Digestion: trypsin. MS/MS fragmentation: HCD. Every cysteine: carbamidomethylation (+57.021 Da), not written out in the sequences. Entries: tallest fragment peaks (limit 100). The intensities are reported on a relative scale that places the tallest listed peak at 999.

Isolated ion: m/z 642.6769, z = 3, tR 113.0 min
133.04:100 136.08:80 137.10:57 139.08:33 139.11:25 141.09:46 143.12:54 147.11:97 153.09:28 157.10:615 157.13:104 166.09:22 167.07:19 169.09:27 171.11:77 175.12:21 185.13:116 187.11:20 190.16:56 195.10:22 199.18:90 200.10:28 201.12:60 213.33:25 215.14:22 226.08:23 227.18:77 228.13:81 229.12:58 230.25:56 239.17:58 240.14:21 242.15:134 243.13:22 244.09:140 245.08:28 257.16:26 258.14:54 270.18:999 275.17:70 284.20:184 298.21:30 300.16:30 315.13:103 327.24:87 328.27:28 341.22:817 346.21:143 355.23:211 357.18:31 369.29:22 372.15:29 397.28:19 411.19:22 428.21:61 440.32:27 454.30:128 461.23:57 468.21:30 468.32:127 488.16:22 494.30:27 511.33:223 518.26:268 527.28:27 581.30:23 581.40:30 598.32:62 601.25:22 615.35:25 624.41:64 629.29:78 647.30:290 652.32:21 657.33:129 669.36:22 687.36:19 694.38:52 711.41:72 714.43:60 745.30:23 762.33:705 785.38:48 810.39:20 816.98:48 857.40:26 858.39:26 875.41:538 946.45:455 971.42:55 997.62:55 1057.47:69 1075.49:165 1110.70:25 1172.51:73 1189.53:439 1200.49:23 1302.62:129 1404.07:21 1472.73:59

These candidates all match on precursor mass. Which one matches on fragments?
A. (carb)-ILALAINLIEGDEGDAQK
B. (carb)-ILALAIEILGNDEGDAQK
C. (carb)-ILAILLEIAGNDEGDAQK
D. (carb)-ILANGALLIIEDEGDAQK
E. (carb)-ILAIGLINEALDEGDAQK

Best fit: E

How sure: 99%
Identified fragments: int(IG-CO) 143.12; y1 147.11; b1 157.10; int(LA-CO) 157.13; int(IG) 171.11; int(LA) 185.13; int(LI-CO) 199.18; int(AQ) 200.10; int(LD-CO) 201.12; int(NE-H2O) 226.08; int(LI) 227.18; int(IN) 228.13; int(LD) 229.12; int(AIG) 242.15; int(NE) 244.09; int(DE) 245.08; y2-H2O 257.16; y2-NH3 258.14; b2 270.18; y2 275.17; int(IGL) 284.20; int(LAI) 298.21; int(ALD) 300.16; int(NEA) 315.13; b3 341.22; y3 346.21; int(LAIG) 355.23; int(INE) 357.18; int(GDAQ) 372.15; int(IGLI) 397.28; int(INEA) 428.21; b4 454.30; y4 461.23; b5 511.33; y5 518.26; b6 624.41; y6-H2O 629.29; y6 647.30; y7-NH3 745.30; y7 762.33; y8-H2O 857.40; y8-NH3 858.39; y8 875.41; y9 946.45; y10-H2O 1057.47; y10 1075.49; y11-NH3 1172.51; y11 1189.53; y12 1302.62; y14 1472.73